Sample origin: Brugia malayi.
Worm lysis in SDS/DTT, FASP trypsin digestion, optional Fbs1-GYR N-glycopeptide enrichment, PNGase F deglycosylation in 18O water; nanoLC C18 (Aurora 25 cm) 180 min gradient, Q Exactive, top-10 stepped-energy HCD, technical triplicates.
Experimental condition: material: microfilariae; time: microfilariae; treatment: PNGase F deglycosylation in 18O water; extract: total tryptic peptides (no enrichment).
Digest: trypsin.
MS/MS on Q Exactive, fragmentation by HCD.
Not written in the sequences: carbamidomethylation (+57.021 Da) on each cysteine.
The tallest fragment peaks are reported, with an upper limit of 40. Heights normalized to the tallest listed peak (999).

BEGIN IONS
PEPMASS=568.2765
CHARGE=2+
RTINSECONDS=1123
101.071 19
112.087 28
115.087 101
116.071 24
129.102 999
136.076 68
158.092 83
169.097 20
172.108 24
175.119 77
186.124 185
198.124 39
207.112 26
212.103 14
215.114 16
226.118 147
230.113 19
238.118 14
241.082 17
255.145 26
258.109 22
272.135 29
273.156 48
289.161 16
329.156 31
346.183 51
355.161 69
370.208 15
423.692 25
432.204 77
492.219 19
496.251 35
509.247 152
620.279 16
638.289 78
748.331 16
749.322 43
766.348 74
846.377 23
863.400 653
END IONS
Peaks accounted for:
101.071 Q immonium
112.087 R-NH3 immonium
136.076 Y immonium
158.092 y1-NH3
175.119 y1
186.124 internal-GK
198.124 internal-PQ-CO
215.114 y2-NH3
226.118 internal-PQ
230.113 internal-QE-CO
255.145 b3-H2O
258.109 internal-QE
272.135 y3-NH3
273.156 b3
289.161 y3
329.156 y4-NH3
346.183 y4
355.161 internal-PQE
370.208 b4
423.692 y8-NH3++
432.204 y8++
492.219 y5-NH3
496.251 y9++
509.247 y5
620.279 y6-H2O
638.289 y6
748.331 y7-H2O
749.322 y7-NH3
766.348 y7
846.377 y8-NH3
863.400 y8
Proposed sequence: SGKPQEYGGGR
ID confidence: 0.99
Modifications: none
Calculated monoisotopic mass: 1134.5418 Da
Matched intensity: 64%
Source protein: Protein disulfide-isomerase (pdi, A0A1S0S010)
Neutral mass: 1134.538 Da
Order taken from the database: S1-G2